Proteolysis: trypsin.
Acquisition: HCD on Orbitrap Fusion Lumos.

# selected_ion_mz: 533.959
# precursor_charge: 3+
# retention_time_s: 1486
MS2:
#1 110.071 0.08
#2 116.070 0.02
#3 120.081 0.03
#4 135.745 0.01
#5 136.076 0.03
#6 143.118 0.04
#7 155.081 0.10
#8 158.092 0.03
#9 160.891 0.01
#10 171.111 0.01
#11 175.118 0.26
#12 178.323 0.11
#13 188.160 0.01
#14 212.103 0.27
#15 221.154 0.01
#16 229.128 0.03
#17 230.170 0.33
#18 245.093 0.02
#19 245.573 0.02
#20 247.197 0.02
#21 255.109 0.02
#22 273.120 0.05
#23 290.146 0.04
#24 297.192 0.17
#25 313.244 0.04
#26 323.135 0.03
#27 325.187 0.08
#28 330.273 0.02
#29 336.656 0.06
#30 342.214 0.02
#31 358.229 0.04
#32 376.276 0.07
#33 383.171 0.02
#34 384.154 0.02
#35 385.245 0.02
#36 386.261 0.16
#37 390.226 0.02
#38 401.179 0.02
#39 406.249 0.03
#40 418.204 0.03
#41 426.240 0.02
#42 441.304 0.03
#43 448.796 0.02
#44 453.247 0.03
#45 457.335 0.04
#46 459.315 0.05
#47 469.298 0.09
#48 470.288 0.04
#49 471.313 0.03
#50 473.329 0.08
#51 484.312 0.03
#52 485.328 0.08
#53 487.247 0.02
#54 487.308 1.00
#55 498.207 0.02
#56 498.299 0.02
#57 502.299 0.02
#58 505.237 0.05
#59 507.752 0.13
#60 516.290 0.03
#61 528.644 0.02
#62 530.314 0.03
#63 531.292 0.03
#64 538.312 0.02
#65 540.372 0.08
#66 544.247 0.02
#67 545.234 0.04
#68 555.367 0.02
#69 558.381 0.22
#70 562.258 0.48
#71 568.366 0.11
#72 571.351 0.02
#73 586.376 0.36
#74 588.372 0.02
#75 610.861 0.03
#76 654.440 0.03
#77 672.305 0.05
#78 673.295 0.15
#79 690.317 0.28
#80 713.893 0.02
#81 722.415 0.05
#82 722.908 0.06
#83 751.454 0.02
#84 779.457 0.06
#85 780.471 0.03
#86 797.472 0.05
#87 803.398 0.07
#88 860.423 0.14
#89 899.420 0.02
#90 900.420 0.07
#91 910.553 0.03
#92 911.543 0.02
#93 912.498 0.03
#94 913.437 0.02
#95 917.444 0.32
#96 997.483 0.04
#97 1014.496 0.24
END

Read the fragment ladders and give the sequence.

The precursor has m/z 533.959 and charge 3+, which gives a neutral mass of 1598.855 Da.

Beginning at water plus a proton (19.018), read the y ions from the C-terminus:
y1 175.118: +156.100 = R
y2 290.146: +115.028 = D
y3 418.204: +128.058 = Q
y4 505.237: +87.033 = S
y5 562.258: +57.021 = G
y6 690.317: +128.059 = Q
y7 803.398: +113.081 = L/I
y8 860.423: +57.025 = G
y9 917.444: +57.021 = G
y10 1014.496: +97.052 = P
Remaining mass between the last y ion and MH+: 585.37 = a gap, left open

From the N-terminus, the b series, with one proton (1.007) as its origin:
b2 487.308: +486.301 = possibly E + K(+229.16) (order not shown)
b3 586.376: +99.068 = V
b? 797.472: +211.096 = possibly N + P (order not shown)
b? 910.553: +113.081 = L/I

Combined: [gap 486.301]VPGGLQGSQDR. These steps give only the mass of each gap. Leu and Ile weigh the same, so both are written L.

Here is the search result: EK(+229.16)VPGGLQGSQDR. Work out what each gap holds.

486.301 = EK(+229.16) (calculated 486.300)
Total: 1598.858 Da calculated, 1598.855 Da from the precursor.

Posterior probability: 99%
Assigned peaks: {"143.118": "int(GL-CO)", "155.081": "int(PG)", "158.092": "y1-NH3", "171.111": "int(GL)", "175.118": "y1", "212.103": "int(PGG)", "230.170": "intact tag", "273.120": "y2-NH3", "290.146": "y2", "325.187": "int(PGGL)", "336.656": "y6-H2O²⁺", "342.214": "b4²⁺", "401.179": "y3-NH3", "418.204": "y3", "453.247": "int(PGGLQ)", "457.335": "int(K(+229.16)V)", "459.315": "a2", "469.298": "b2-H2O", "487.308": "b2", "505.237": "y4", "507.752": "y10²⁺", "544.247": "y5-H2O", "545.234": "y5-NH3", "558.381": "a3", "562.258": "y5", "568.366": "b3-H2O", "586.376": "b3", "672.305": "y6-H2O", "673.295": "y6-NH3", "690.317": "y6", "779.457": "b6-H2O", "797.472": "b6", "803.398": "y7", "860.423": "y8", "900.420": "y9-NH3", "910.553": "b7", "917.444": "y9", "1014.496": "y10"}